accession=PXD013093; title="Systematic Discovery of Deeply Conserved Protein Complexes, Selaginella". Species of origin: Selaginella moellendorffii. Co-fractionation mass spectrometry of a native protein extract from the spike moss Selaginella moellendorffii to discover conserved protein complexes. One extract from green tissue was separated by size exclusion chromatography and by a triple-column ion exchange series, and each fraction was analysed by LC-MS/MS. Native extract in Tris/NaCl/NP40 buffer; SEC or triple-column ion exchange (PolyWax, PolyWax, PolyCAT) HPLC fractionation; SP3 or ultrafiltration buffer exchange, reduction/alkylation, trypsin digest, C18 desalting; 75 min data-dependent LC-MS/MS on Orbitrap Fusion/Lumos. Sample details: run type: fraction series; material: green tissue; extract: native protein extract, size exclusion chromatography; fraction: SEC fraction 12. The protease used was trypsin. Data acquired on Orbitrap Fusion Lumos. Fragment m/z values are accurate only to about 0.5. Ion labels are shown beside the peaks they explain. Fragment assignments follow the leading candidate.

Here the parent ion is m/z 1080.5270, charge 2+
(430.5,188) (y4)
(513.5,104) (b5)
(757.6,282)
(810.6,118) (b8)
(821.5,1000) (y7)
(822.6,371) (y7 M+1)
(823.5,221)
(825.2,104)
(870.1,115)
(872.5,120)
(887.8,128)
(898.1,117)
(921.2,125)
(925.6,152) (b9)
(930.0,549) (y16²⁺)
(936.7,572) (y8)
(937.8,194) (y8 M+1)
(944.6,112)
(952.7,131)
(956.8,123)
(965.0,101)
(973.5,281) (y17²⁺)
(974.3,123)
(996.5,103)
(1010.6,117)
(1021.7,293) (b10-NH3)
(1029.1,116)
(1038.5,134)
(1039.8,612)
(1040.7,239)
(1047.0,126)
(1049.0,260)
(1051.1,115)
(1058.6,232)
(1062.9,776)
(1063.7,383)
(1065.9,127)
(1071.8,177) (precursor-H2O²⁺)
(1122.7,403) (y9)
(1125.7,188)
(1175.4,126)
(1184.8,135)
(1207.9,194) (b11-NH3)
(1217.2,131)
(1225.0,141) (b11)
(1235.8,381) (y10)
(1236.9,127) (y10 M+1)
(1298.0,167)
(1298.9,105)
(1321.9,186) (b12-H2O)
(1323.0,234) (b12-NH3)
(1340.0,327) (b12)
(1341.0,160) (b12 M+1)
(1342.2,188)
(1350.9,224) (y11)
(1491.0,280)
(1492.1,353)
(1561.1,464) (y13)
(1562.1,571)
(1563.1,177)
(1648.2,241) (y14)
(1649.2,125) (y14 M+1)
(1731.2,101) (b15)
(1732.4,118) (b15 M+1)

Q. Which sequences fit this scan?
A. QSSPLSPLDLWDPFM(+15.99)PASR
Probability correct: 0.99

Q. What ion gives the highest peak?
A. The ion y7 gives the peak at m/z 821.5; it corresponds to the last 7 residues (PFMPASR), charge 1+.